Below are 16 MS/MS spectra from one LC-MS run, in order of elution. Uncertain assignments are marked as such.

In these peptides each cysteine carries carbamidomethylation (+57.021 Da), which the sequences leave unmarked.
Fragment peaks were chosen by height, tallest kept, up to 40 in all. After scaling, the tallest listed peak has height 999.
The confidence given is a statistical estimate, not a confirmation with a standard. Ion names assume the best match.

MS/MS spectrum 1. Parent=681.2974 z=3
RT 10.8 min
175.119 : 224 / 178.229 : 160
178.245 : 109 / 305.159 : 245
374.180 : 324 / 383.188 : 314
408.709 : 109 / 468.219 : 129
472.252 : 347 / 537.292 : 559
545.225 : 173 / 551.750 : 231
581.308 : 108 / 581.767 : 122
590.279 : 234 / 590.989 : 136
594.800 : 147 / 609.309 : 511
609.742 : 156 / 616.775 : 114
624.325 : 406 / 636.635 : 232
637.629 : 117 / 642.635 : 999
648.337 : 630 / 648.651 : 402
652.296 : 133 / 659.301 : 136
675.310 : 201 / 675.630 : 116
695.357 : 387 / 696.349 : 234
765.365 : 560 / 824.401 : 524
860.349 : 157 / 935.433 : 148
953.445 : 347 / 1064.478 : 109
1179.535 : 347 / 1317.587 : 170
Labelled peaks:
- y1 +R, 175.119
- y4 +PHQ, 537.292
- y5 +S, 624.325
- y6 +A, 695.357
- y7 +E, 824.401
- y8 +E, 953.445
- y10 +PE, 1179.535
- y10^2, 590.279
- b4, 472.252
- b5 +H, 609.309
- b5^2, 305.159
- b6 +S, 696.349
- b9^2 +S[Phospho]PE, 545.225
- b10^2 +E, 609.742
- y8-H2O, 935.433
- y8-H2O^2, 468.219
- y9-H2O, 1064.478
- y10-NH3^2, 581.767
- b7-H3PO4, 765.365
- b7-H3PO4^2, 383.188
- p-NH3^3, 675.630
First choice: RVSEHSS[Phospho]PEEEASPHQR
Assignment confidence: 95%
Other possibilities: n/a
Precursor mass error: +2.6 ppm | Measured neutral mass: 2040.870 Da | Stretches of unproven order: R1-E4, P8-E9, P14-Q16

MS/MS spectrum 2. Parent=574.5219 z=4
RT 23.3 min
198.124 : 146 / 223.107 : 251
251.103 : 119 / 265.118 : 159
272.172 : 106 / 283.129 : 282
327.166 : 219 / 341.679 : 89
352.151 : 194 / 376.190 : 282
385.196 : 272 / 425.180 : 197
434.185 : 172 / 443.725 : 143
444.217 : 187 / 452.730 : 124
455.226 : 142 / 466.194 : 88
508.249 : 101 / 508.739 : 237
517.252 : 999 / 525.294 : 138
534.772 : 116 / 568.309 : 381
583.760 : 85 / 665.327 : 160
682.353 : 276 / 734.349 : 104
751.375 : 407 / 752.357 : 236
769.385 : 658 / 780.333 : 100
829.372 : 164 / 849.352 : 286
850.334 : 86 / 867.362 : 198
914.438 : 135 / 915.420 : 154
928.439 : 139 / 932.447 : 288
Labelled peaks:
- y11^2, 583.760
- b7, 829.372
- b8 +V, 928.439
- y11-H3PO4^2, 534.772
First choice: SPERTEEVLSPDGSPSKS[Phospho]PSK as its M+1 isotope
Assignment confidence: 15%
Other possibilities: SPERTEEVLSPDGS[Phospho]PSKSPSK as its M+1 isotope 10%; SPERTEEVLSPDGSPSKSPS[Phospho]K as its M+1 isotope 5%
Measured neutral mass: 2294.058 Da (M+1 peak)

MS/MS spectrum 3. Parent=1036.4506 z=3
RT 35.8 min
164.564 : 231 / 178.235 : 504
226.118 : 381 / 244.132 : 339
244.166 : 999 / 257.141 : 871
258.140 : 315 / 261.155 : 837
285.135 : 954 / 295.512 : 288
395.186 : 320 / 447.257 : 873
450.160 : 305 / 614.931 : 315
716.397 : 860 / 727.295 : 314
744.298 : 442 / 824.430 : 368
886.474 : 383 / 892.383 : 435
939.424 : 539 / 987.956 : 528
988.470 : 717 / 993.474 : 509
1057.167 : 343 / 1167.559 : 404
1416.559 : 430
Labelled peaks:
- y2 +NK, 261.155
- y4 +SV, 447.257
- y7 +PTA, 716.397
- b2 +HF, 285.135
- b6, 744.298
- y2-NH3, 244.132
- y9-H3PO4, 886.474
- b3-H2O, 395.186
- a2, 257.141
First choice: HFQDSEFSSSQGEDENVAKTS[Phospho]PTASVNK as its M+1 isotope
Assignment confidence: 50%
Other possibilities: HFQDSEFSSSQGEDENVAKT[Phospho]SPTASVNK as its M+1 isotope 5%
Measured neutral mass: 3106.330 Da (M+1 peak)

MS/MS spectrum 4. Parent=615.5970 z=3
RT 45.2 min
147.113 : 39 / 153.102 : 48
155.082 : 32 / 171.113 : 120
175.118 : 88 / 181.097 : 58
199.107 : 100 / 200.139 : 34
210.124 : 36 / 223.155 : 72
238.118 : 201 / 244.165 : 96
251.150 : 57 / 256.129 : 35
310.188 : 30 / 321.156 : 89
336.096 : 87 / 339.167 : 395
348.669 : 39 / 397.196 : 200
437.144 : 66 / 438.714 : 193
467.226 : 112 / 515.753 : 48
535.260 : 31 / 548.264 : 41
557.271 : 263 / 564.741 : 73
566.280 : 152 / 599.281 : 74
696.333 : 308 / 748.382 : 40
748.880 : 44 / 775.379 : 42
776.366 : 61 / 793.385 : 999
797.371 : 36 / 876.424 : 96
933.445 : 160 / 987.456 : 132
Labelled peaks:
- y1 +R, 175.118
- y3 +YE, 467.226
- b3 +SPA, 256.129
- b8, 696.333
- b9 +P, 793.385
- b3-H2O, 238.118
- b9-H2O, 775.379
- b9-NH3, 776.366
- b10-H2O, 876.424
- b11-H2O, 933.445
- internal-PG, 155.082
- internal-PT-CO, 171.113
- internal-PT-H2O, 181.097
- internal-PT, 199.107
First choice: SPAAPGQSPTGS[Phospho]VCYER as its M+1 isotope
Assignment confidence: 45%
Other possibilities: SPAAPGQSPT[Phospho]GSVCYER as its M+1 isotope 10%; S[Phospho]PAAPGQSPTGSVCYER as its M+1 isotope 10%; SPAAPGQS[Phospho]PTGSVCYER as its M+1 isotope 5%
Measured neutral mass: 1843.769 Da (M+1 peak)

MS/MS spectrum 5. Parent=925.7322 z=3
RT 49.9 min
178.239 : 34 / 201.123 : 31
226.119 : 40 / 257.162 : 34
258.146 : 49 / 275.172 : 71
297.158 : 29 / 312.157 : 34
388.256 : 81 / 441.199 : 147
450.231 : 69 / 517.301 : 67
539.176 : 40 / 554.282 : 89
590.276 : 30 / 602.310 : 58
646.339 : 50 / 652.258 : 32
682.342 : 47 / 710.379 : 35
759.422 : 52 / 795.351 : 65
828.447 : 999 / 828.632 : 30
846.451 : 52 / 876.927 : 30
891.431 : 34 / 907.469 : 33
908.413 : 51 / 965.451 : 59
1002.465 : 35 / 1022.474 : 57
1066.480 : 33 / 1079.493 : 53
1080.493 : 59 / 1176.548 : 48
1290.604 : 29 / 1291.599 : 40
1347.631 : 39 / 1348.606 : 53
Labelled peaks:
- y4, 450.231
- y7 +TED, 795.351
- y9 +GL, 965.451
- y10 +G, 1022.474
- y11 +G, 1079.493
- y12 +P, 1176.548
- y14 +GG, 1290.604
- y15 +G, 1347.631
- b2 +SL, 201.123
- y11 M+1, 1080.493
- y14 M+1, 1291.599
First choice: SLSCHSVGSMDS[Phospho]VGGGPGGGLTEDSSTR as its M+1 isotope
Assignment confidence: 25%
Other possibilities: SLSCHS[Phospho]VGSMDSVGGGPGGGLTEDSSTR as its M+1 isotope 25%; SLS[Phospho]CHSVGSMDSVGGGPGGGLTEDSSTR as its M+1 isotope 20%; SLSCHSVGS[Phospho]MDSVGGGPGGGLTEDSSTR as its M+1 isotope 15%
Measured neutral mass: 2774.175 Da (M+1 peak)

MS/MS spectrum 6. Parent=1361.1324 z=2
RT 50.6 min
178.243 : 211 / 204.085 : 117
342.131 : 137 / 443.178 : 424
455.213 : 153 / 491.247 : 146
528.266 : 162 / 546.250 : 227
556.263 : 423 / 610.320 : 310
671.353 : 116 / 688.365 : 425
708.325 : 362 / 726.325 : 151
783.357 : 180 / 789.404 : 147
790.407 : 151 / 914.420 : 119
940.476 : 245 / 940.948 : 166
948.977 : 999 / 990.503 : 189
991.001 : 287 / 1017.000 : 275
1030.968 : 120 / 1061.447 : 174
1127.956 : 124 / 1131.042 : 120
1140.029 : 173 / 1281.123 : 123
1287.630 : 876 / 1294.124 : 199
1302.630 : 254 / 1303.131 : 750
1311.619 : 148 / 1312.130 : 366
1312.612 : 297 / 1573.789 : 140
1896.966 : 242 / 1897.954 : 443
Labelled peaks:
- y6, 688.365
- y7 +T, 789.404
- y11, 1287.630
- y14 +GTK, 1573.789
- y17 +PPE, 1896.966
- y17^2, 948.977
- b4, 443.178
- b5 +I, 556.263
- y17-NH3^2, 940.476
- y18-H3PO4^2, 990.503
- y18-NH3^2, 1030.968
- y20-NH3^2, 1131.042
- b7-H3PO4, 726.325
- a5, 528.266
- p-H3PO4^2, 1311.619
- internal-PED, 342.131
- internal-PEDI, 455.213
- internal-PPEGTK, 610.320
- y7 M+1, 790.407
- y18-H3PO4^2 M+1, 991.001
- p-H3PO4^2 M+1, 1312.130
- y17 M+1, 1897.954
First choice: TPEDIST[Phospho]PPEGTKPCLQTPVTSER as its M+1 isotope
Assignment confidence: 85%
Other possibilities: n/a
Measured neutral mass: 2720.250 Da (M+1 peak) | Stretches of unproven order: T1-D4, S6-T7, P8-E10, G11-K13, P14-Q17, P19-R24

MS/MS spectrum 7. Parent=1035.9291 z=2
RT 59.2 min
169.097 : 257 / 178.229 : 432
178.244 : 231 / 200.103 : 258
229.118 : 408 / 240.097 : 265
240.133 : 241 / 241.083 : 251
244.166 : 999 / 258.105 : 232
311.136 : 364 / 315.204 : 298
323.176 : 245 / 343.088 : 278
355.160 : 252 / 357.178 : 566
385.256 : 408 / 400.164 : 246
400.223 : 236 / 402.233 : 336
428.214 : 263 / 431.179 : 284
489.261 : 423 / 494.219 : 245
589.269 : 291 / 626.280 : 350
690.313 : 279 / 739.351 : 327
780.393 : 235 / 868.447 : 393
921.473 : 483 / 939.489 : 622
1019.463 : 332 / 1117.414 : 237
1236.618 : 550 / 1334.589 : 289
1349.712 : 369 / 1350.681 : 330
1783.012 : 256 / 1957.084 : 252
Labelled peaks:
- y2 +PK, 244.166
- y3 +A, 315.204
- y4 +S, 402.233
- y5 +S, 489.261
- b2 +VE, 229.118
- b3 +Q, 357.178
- b4 +A, 428.214
- y10-H2O, 1117.414
- b7-H3PO4, 739.351
First choice: VEQALS[Phospho]EVAS[Phospho]S[Phospho]LQSSAPK
Assignment confidence: 65%
Other possibilities: n/a
Measured neutral mass: 2069.844 Da

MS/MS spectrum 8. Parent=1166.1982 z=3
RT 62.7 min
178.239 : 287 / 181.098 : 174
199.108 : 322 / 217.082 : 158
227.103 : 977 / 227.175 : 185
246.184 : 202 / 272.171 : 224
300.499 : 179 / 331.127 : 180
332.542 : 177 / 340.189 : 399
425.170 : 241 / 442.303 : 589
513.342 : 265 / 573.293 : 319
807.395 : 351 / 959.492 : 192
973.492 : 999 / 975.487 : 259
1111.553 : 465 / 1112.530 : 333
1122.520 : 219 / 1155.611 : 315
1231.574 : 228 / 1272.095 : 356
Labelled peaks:
- y2 +VK, 246.184
- y4 +PV, 442.303
- y5 +A, 513.342
- y9, 959.492
- y11 +PV, 1155.611
- b2 +SE, 217.082
- b4-H2O, 425.170
- internal-ESN, 331.127
- internal-PEL, 340.189
First choice: SEPELTTVAEVDESNGEEKS[Phospho]EPVSETEAPVVK as its M+1 isotope
Assignment confidence: 25%
Other possibilities: SEPELTTVAEVDES[Phospho]NGEEKSEPVSETEAPVVK as its M+1 isotope 15%; SEPELTT[Phospho]VAEVDESNGEEKSEPVSETEAPVVK as its M+1 isotope 5%; SEPELT[Phospho]TVAEVDESN[Deamidated]GEEKSEPVSETEAPVVK 5%
Measured neutral mass: 3495.573 Da (M+1 peak)

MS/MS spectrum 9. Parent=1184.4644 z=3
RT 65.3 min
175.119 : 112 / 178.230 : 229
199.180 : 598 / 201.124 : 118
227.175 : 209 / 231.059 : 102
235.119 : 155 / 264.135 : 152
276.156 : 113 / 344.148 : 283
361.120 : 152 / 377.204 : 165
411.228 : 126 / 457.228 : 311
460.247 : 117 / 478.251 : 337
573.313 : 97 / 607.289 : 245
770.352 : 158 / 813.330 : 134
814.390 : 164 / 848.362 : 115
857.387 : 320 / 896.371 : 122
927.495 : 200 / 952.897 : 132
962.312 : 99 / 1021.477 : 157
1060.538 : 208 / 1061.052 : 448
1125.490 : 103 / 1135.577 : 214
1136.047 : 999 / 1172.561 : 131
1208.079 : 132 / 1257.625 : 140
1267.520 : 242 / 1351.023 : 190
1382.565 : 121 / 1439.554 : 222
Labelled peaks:
- y2 +EK, 276.156
- y3 +T, 377.204
- y4 +T, 478.251
- y5 +E, 607.289
- y6 +Y, 770.352
- y7 +S, 857.387
- y10 +CSY, 1267.520
- y11 +D, 1382.565
- y12 +G, 1439.554
- y17^2, 952.897
- b2 +LL, 227.175
- b4 +DD, 457.228
- y4-H2O, 460.247
- a2, 199.180
First choice: LLDDIS[Phospho]N[Deamidated]GYDDTEDGGHTLGDCSYSYETTEK
Assignment confidence: 80%
Other possibilities: n/a
Measured neutral mass: 3550.371 Da

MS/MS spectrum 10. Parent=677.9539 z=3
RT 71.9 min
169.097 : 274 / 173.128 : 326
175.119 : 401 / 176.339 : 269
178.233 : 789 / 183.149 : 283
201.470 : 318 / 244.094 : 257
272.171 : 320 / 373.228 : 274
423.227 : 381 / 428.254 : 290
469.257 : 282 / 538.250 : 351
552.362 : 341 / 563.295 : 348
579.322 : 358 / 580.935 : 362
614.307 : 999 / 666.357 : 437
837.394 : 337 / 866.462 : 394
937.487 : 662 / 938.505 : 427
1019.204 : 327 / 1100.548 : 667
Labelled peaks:
- y3 +FEK, 423.227
- y4 +D, 538.250
- y5 +K, 666.357
- y7 +TV, 866.462
- y8 +A, 937.487
- y8^2, 469.257
- y9 +Y, 1100.548
- b3-H3PO4, 244.094
First choice: SS[Phospho]SSCNDLYATVKDFEK as its M+1 isotope
Assignment confidence: 35%
Other possibilities: S[Phospho]SSSCNDLYATVKDFEK as its M+1 isotope 25%; SSS[Phospho]SCNDLYATVKDFEK as its M+1 isotope 25%; SSSS[Phospho]CNDLYATVKDFEK as its M+1 isotope 10%
Measured neutral mass: 2030.840 Da (M+1 peak)

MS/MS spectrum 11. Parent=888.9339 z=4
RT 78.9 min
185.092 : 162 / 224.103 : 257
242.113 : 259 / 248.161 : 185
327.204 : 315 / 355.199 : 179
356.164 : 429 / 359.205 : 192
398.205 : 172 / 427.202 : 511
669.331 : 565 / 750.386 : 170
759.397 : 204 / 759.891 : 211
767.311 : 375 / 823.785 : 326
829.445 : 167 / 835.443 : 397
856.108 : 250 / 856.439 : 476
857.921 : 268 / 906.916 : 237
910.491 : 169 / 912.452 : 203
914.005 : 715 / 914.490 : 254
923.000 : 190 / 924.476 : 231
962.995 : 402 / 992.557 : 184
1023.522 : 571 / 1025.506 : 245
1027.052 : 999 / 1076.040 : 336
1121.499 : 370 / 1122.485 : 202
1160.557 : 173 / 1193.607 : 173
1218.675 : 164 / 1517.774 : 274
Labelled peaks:
- y3 +PSR, 359.205
- y7, 767.311
- y11, 1121.499
- y7-H3PO4, 669.331
- y11-H3PO4, 1023.522
- y13-H3PO4, 1193.607
- b15-H3PO4, 1517.774
- b15-H3PO4^2, 759.397
- b17-H3PO4^2, 856.439
- internal-PSG-H2O, 224.103
- internal-PSG, 242.113
- internal-GLPS, 355.199
First choice: RLNNLS[Phospho]PASHLASSSPPPGLPSGLPSGLPSGS[Phospho]PSR as its M+1 isotope
Assignment confidence: 35%
Other possibilities: RLNNLS[Phospho]PASHLASSSPPPGLPSGLPSGLPS[Phospho]GSPSR as its M+1 isotope 5%
Measured neutral mass: 3551.706 Da (M+1 peak)

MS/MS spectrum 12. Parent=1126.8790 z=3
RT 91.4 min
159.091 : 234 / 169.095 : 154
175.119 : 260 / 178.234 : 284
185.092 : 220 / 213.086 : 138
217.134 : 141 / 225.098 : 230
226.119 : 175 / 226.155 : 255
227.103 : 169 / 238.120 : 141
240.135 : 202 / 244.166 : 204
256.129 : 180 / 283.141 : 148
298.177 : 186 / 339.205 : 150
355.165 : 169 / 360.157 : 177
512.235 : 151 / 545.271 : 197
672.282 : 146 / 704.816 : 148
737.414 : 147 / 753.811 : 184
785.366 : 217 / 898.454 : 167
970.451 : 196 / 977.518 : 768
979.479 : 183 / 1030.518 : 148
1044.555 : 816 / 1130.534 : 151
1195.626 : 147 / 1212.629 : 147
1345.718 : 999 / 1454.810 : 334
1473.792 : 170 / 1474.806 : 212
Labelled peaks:
- y1 +R, 175.119
- y5, 545.271
- y9, 977.518
- y13, 1345.718
- y14^2 +K, 737.414
- y3-NH3, 360.157
- internal-PSA-H2O, 238.120
- internal-PSA, 256.129
First choice: AAADPFDTS[Phospho]SGS[Phospho]VQLIAIKPSALPVVHPASDR as its M+1 isotope
Assignment confidence: 10%
Other possibilities: AAADPFDTS[Phospho]S[Phospho]GSVQLIAIKPSALPVVHPASDR as its M+1 isotope 10%; AAADPFDTSS[Phospho]GS[Phospho]VQLIAIKPSALPVVHPASDR as its M+1 isotope 10%; AAADPFDT[Phospho]SSGS[Phospho]VQLIAIKPSALPVVHPASDR as its M+1 isotope 10%
Measured neutral mass: 3377.615 Da (M+1 peak)

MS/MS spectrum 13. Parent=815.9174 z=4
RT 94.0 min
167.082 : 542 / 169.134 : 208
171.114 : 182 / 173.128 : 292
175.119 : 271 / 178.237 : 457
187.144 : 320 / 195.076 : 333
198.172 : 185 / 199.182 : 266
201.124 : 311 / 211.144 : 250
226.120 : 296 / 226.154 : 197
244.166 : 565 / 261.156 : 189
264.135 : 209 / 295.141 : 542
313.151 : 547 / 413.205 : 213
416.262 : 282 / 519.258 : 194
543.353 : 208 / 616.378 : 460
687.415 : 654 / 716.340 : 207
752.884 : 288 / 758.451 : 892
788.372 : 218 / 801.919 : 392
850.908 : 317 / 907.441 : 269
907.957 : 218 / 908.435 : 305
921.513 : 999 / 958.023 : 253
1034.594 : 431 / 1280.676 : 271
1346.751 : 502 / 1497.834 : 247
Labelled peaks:
- y1 +R, 175.119
- y3 +LQ, 416.262
- y5 +SL, 616.378
- y6 +A, 687.415
- y7 +A, 758.451
- y8 +Y, 921.513
- y9 +L, 1034.594
- y12 +PSQ, 1346.751
- b17^2, 908.435
- a2, 187.144
- internal-PSQ-H2O, 295.141
- internal-PSQ, 313.151
First choice: TLPS[Phospho]PPPEEAHLPLAGQVPSQLYAASLLQR
Assignment confidence: 80%
Other possibilities: T[Phospho]LPSPPPEEAHLPLAGQVPSQLYAASLLQR 10%
Measured neutral mass: 3259.640 Da

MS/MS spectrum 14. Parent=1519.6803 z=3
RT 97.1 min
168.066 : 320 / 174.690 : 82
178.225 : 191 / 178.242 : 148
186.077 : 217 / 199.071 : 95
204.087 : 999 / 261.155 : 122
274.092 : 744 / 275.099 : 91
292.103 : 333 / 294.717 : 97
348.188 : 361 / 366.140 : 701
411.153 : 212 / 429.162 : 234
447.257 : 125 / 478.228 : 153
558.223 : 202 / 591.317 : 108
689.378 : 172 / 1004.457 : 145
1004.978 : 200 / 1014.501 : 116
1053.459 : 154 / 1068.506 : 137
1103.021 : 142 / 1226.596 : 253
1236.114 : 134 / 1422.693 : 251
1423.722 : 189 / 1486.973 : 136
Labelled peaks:
- y2 +NK, 261.155
- y3 +S, 348.188
- y4 +V, 447.257
- y6 +LE, 689.378
- y9 +YTD, 1068.506
- y12 +PKE, 1422.693
- y18^2, 1053.459
- y19^2 +V, 1103.021
- y18-H3PO4^2, 1004.457
- y22-H3PO4^2, 1226.596
- b2-H2O, 199.071
- b4-H2O, 429.162
First choice: ESETFSDSS[Phospho]PIEIIDEFPTFVSAKDDS[Phospho]PKEYTDLEVSNK as its M+1 isotope
Assignment confidence: 20%
Other possibilities: ES[Phospho]ETFSDSSPIEIIDEFPTFVSAKDDS[Phospho]PKEYTDLEVSNK as its M+1 isotope 10%; ESETFSDS[Phospho]SPIEIIDEFPTFVSAKDDS[Phospho]PKEYTDLEVSNK as its M+1 isotope 5%; ESETFS[Phospho]DSSPIEIIDEFPTFVSAKDDS[Phospho]PKEYTDLEVSNK as its M+1 isotope 5%
Measured neutral mass: 4556.019 Da (M+1 peak)

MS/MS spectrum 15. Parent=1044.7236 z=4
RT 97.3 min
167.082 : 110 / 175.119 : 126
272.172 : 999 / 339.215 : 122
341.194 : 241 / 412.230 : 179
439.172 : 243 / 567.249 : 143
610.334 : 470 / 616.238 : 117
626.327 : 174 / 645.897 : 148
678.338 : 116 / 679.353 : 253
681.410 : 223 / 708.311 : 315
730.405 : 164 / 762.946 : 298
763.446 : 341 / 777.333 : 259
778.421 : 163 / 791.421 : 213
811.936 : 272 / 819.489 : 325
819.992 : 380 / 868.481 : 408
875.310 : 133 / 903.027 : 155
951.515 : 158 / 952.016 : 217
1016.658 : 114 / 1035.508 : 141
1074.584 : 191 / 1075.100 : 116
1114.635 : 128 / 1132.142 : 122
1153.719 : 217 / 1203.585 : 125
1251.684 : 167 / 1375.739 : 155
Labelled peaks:
- y1 +R, 175.119
- y2 +P, 272.172
- y3 +S[Phospho], 439.172
- y6 +PTA, 708.311
- y7 +S[Phospho], 875.310
- y10^2 +PCV, 616.238
- b5, 678.338
- b6 +L, 791.421
- b9 +PIL, 1114.635
- b12^2 +HHA, 730.405
- b13^2 +Y, 811.936
- b14^2 +L, 868.481
- y3-H3PO4, 341.194
- y4-H3PO4, 412.230
- y6-H3PO4, 610.334
- y7-H3PO4, 777.333
- y10-H3PO4^2, 567.249
- b3-H3PO4, 339.215
- b9-H3PO4, 1016.658
- b10-H3PO4, 1153.719
- b11-H3PO4^2, 645.897
- b12-H3PO4^2, 681.410
- b13-H3PO4^2, 762.946
- b14-H3PO4^2, 819.489
- b16-H2O^2, 951.515
- b16-NH3^2, 952.016
- b21-H3PO4^2, 1132.142
- b13-H3PO4^2 M+1, 763.446
- b14-H3PO4^2 M+1, 819.992
First choice: RLS[Phospho]LQLPILHHAYLPSIGGVDASCVS[Phospho]PCVS[Phospho]PTAS[Phospho]PR
Assignment confidence: 75%
Other possibilities: RLS[Phospho]LQLPILHHAYLPSIGGVDAS[Phospho]CVSPCVS[Phospho]PTAS[Phospho]PR 10%
Measured neutral mass: 4174.865 Da

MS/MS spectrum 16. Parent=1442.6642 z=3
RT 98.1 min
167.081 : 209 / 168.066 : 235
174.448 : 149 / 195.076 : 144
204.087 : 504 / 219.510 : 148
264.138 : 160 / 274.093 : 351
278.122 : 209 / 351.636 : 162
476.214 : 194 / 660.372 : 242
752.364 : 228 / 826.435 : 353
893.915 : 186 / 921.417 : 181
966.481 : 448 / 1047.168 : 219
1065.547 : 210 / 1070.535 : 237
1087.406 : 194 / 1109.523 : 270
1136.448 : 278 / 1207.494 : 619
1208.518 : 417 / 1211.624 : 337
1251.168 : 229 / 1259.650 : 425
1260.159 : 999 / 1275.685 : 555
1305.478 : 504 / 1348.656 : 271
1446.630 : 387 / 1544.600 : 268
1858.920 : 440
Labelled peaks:
- y8, 966.481
- y9 +V, 1065.547
- y11 +PL, 1275.685
- y24^2, 1259.650
- b11, 1305.478
- b14 +PAA, 1544.600
- b11-H3PO4, 1207.494
- b14-H3PO4, 1446.630
- y24^2 M+1, 1260.159
First choice: S[Phospho]LLRSDS[Phospho]DEAAPAAPS[Phospho]PPPSPLAPSPSTNPLVDVELESFK
Assignment confidence: 15%
Other possibilities: S[Phospho]LLRS[Phospho]DSDEAAPAAPS[Phospho]PPPSPLAPSPSTNPLVDVELESFK 15%; SLLRS[Phospho]DS[Phospho]DEAAPAAPS[Phospho]PPPSPLAPSPSTNPLVDVELESFK 10%; S[Phospho]LLRSDS[Phospho]DEAAPAAPSPPPS[Phospho]PLAPSPSTNPLVDVELESFK 5%
Measured neutral mass: 4324.971 Da

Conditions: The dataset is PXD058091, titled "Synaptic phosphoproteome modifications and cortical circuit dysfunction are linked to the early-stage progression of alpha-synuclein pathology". Origin (species): Mus musculus. Recorded for this sample: strain: C57; material: sensorimotor cortex homogenate; treatment: monomeric alpha-synuclein (control); time: 3 months post-injection; extract: phosphopeptide enrichment (PolyMAC). The sample was digested using trypsin. Which instrument and fragmentation? Orbitrap Fusion Lumos and HCD.